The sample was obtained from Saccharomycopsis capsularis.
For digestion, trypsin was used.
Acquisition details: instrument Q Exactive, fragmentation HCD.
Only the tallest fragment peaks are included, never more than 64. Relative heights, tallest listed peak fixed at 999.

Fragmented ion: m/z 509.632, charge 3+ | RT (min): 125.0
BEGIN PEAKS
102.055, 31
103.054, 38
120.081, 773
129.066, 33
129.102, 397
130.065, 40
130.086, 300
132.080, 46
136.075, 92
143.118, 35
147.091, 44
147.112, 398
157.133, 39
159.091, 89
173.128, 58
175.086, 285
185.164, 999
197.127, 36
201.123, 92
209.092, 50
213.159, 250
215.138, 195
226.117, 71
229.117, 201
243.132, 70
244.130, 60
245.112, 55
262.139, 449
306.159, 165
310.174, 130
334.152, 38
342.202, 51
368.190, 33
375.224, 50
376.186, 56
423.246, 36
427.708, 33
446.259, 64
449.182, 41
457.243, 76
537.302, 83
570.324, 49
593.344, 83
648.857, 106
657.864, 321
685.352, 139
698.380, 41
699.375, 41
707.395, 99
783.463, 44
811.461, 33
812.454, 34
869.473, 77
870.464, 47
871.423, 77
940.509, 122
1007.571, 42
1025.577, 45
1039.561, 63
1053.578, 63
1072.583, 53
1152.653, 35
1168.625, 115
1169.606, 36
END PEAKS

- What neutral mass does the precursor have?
  Mass (neutral) 1525.874 Da, computed as (m/z − 1.00728) × 3.

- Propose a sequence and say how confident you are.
  LVELLQ(+0.98)RLDAIDK
Reliability: 95%

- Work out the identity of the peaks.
  102.055: immonium E, 129.102: y1-H2O, 130.086: y1-NH3, 147.112: y1, 185.164: a2, 201.123: int. VE-CO, 213.159: b2, 215.138: int. EL-CO, 229.117: int. VE, 243.132: int. EL, 244.130: y2-H2O, 245.112: y2-NH3, 262.139: y2, 342.202: b3, 375.224: y3, 446.259: y4, 593.344: y10 2+, 648.857: y11-H2O 2+, 657.864: y11 2+, 707.395: y12 2+, 812.454: y7-H2O, 1072.583: y9, 1152.653: b10

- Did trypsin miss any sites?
  missed=1; after R7.

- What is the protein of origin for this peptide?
  Small ribosomal subunit protein uS9m (DASC09_023880, A0AAV5QJV5, Saccharomycopsis crataegensis), residues 137 to 149.

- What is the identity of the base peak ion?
  You are looking at a2 at m/z 185.164, which corresponds to the first 2 residues (LV), charge 1+, minus CO.